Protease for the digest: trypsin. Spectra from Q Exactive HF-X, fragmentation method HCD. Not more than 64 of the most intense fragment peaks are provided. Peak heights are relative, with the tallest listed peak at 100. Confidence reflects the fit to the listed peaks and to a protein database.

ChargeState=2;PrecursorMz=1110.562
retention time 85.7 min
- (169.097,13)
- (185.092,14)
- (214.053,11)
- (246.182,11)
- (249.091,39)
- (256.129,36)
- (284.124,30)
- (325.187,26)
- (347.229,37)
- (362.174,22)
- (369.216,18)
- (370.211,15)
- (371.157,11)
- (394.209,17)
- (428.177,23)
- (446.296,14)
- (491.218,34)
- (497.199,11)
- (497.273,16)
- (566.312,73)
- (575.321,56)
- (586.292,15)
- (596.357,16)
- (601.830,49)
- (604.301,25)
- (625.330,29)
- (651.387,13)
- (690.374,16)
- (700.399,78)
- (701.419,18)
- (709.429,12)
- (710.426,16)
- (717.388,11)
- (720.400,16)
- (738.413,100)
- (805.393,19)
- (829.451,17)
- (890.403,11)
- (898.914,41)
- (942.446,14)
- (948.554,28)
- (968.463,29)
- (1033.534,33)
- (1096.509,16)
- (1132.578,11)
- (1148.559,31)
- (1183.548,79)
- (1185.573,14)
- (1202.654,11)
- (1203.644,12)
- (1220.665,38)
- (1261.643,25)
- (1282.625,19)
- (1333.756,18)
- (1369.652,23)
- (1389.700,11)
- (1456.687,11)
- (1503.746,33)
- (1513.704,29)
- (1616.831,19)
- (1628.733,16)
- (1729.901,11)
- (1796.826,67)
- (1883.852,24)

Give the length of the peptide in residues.
Length: 19 residues.

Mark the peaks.
y6	700.399
y9 +GFE	1033.534
y10 +D	1148.559
y11 +L	1261.643
y12 +Q	1389.700
y13 +N	1503.746
y14 +L	1616.831
y15 +L	1729.901
b2 +TM(ox)	249.091
b3 +L	362.174
b4 +E	491.218
b5 +L	604.301
b6 +L	717.388
b5-H2O	586.292

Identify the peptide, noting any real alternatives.
TM(ox)LELLNQLDGFEPTQNIK
Reliability: 99%
Apparently also in the isolation window: SPAIQQLPINSAILSPADGSSVSQYDDEVTVK, 3+, precursor 1110.57. Ions: b2 185.092, y2 246.182, b3 256.129, y3 347.229, b4 369.216, y4 446.296, b5 497.273, b6 625.330, b7 738.413, y7 805.393, b9 948.554, y8 968.463, y10 1183.548, b12 1220.665, y11 1282.625, b13 1333.756, y12 1369.652, y13 1456.687, y14 1513.704, y15 1628.733, y17 1796.826, y18 1883.852